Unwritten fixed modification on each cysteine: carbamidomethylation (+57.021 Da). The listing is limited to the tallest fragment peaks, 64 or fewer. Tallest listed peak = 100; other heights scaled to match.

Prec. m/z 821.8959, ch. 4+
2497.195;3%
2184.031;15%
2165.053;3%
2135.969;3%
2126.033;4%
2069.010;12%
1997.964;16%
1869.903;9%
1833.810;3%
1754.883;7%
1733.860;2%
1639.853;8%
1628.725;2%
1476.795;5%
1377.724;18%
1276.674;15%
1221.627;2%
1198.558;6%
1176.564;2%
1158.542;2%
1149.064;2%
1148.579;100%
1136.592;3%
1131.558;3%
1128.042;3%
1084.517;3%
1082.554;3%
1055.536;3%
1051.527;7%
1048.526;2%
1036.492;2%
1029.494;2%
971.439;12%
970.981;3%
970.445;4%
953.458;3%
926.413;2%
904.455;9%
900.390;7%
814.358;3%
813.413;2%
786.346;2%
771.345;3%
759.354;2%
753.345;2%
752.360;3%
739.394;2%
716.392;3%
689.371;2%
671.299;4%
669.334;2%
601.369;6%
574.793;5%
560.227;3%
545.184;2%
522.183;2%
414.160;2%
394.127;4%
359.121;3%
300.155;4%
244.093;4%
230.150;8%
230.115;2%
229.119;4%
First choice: QTSDEKVEALDAGADDYVTKPFGMDELLAR (very strong)
Mods: none; Molecular formula: C141H222N36O52S; Calculated monoisotopic mass: 3283.5555 Da; Precursor error: -0.3 ppm; Explained intensity: 82%; From protein: KDP operon transcriptional regulatory protein KdpE (kdpE, A0ABY3YXN5); Taxon: Streptomyces rimosus; Residues the ladder does not order: Q1-T2, S3-V7, E8-A9, G23-M24, E26-R30
Peak assignments: 1148.579 = y10; 1377.724 = y12; 1997.964 = y18; 1276.674 = y11; 2184.031 = y20; 2069.010 = y19; 971.439 = b9-NH3; 1869.903 = y16; 904.455 = y8; 230.150 = internal TK; 1639.853 = y14; 900.390 = b8-NH3; 1051.527 = y9; 1754.883 = y15; 601.369 = y5; 1198.558 = b11-H2O; 1476.795 = y13; 574.793 = y10^2; 394.127 = internal DDY; 671.299 = b6-H2O; 300.155 = internal VEA; 970.445 = b9-H2O; 244.093 = internal DAG; 229.119 = internal VE; 1084.517 = b10-NH3; 970.981 = y17^2; 716.392 = y6; 814.358 = b16-H2O^2; 359.121 = internal GADD; 1131.558 = y10-NH3; 2497.195 = y23; 689.371 = y12^2; 230.115 = b2; 1149.064 = y21^2; 414.160 = b4-H2O

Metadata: The sample is from Streptomyces rimosus subsp. rimosus. Conditions of this sample: material: cells. The proteins were cleaved with trypsin. Acquisition instrument: Q Exactive HF. Fragment peaks have been charge-reduced to 1+ wherever their charge could be determined.